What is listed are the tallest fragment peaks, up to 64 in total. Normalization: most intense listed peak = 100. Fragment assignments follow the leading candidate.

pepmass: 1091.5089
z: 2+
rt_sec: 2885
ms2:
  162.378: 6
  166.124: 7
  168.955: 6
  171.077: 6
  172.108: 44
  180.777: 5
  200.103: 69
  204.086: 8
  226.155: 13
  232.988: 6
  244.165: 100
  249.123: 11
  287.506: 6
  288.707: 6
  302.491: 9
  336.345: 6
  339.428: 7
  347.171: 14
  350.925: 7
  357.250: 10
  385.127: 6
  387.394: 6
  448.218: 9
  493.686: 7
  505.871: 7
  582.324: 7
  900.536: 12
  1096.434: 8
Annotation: 244.17: y2 +PK, 357.25: y3 +L, 900.54: y8, 200.10: b2 +(cam)-AA, 347.17: b3 +F, 448.22: b4 +T, 226.16: y2-H2O, 172.11: a2, 249.12: internal FT
Top candidate: (cam)-AAFTEC(cam)C(cam)QAADKAAC(cam)LLPK (prob. 0.40)
Neutral mass: 2181.003 Da

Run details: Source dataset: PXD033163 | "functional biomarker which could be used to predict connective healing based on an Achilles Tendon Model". Origin (species): Homo sapiens. Pulverized tendon solubilized in urea/NaCl/ProteaseMAX with bead disruption, reduced, alkylated, trypsin digested overnight, C18 cleanup; C18 EASY-spray nanoLC on Ultimate 3000 with Q Exactive HF, data-dependent HCD; label-free quantification. Sample details: material: Achilles tendon biopsy; clinical group: acute Achilles tendon rupture; method: C18 nanoLC, Q Exactive HF, data-dependent HCD. Proteolytic enzyme: trypsin. The technique used to fragment the peptides was HCD.